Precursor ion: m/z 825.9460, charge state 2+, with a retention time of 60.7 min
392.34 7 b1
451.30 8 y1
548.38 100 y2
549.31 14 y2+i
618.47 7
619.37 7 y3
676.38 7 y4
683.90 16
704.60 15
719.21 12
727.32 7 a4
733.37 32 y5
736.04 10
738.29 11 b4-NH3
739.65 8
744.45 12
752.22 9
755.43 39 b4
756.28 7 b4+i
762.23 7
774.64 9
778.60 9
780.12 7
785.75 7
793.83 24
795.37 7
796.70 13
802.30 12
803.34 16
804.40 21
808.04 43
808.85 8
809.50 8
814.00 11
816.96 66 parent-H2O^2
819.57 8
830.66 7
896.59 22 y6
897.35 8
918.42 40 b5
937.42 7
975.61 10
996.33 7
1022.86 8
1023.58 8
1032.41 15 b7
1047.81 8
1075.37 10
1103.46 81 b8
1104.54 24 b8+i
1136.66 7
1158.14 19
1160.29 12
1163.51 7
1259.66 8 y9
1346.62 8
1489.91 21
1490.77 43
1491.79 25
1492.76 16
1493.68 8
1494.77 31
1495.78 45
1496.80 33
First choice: [TMTpro]-STC[Methylthio]IYGGAPK[TMTpro], 99%
Modified residues: a TMTpro tag on the N-terminus, methylthio (MMTS) blocking on C3 and a TMTpro tag on K10
Error: +0.5 ppm
Intensity explained: 43%
Bonds covered: 7 of 9
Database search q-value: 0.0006
Measured neutral mass: 1649.877 Da

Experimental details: Species sampled: Homo sapiens. Recorded for this sample: strain: neuroblastoma cell line expressing inducible ALK-BirA*; material: cells; extract: streptavidin pull-down of biotinylated proteins. Enzyme used for proteolysis: trypsin. Mass spectrometer: Orbitrap Fusion Lumos. Fragmentation method: CID. MS2 resolution: low (0.5 m/z tolerance).